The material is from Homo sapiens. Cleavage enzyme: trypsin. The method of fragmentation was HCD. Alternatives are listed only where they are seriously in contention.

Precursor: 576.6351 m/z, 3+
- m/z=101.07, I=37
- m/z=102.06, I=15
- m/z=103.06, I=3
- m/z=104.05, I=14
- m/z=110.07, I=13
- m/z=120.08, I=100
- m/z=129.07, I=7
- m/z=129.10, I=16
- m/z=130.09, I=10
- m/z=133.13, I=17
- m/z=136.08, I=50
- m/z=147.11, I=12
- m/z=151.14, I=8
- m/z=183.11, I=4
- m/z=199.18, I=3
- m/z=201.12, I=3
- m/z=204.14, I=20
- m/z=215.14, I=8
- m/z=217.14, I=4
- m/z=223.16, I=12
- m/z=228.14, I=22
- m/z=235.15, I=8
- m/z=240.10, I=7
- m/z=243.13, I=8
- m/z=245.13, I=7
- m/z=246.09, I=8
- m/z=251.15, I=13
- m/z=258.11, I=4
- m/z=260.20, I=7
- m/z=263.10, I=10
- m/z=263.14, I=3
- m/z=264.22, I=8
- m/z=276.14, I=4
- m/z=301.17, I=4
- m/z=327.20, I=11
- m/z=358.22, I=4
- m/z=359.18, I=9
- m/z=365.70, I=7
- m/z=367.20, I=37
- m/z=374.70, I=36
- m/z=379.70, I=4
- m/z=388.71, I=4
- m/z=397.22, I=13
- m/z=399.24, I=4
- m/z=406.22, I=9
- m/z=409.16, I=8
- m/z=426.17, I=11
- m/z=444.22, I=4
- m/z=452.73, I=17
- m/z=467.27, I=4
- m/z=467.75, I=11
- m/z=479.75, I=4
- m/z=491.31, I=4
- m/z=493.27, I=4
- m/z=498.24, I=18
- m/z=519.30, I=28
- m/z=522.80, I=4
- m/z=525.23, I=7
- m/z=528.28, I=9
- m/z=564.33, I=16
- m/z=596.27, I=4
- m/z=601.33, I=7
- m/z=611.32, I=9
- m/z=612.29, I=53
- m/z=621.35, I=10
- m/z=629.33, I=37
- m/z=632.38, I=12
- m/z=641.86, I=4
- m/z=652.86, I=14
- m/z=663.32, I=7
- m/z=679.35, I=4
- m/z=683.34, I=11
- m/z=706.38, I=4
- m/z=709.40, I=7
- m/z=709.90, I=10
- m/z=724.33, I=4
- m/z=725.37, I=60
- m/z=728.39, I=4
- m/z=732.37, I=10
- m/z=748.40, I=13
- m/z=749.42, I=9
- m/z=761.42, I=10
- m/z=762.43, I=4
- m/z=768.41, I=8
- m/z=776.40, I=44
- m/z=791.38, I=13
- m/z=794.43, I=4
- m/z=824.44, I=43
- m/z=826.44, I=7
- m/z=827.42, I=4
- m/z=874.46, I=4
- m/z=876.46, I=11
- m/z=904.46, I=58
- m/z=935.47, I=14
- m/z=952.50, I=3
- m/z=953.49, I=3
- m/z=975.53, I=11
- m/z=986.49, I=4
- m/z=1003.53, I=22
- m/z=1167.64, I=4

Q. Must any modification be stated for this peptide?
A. No reportable modification.

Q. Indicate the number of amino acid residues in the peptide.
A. Number of residues: 14.

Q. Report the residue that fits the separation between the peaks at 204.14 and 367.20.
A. Subtraction gives 163.06, which matches the residue mass of tyrosine (Y) (163.06).

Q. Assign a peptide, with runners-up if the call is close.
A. LERETFQVLNMYGK
P(correct): 99%

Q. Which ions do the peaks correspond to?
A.
101.07  imm(Q)
102.06  imm(E)
104.05  imm(M)
120.08  imm(F)
129.10  y1-H2O
130.09  y1-NH3
136.08  imm(Y)
147.11  y1
204.14  y2
215.14  a2
228.14  int(QV)
243.13  b2
246.09  int(NM)
276.14  int(FQ)
327.20  int(VLN)
359.18  int(LNM)
367.20  y3
379.70  b6-H2O^2+
388.71  b6^2+
399.24  b3
409.16  int(NMY)
444.22  b7-NH3^2+
452.73  b7^2+
498.24  y4
528.28  b4
611.32  b5-H2O
612.29  y5
629.33  b5
725.37  y6
748.40  a6
776.40  b6
824.44  y7
876.46  a7
904.46  b7
935.47  y8-NH3
952.50  y8
975.53  a8
986.49  b8-NH3
1003.53  b8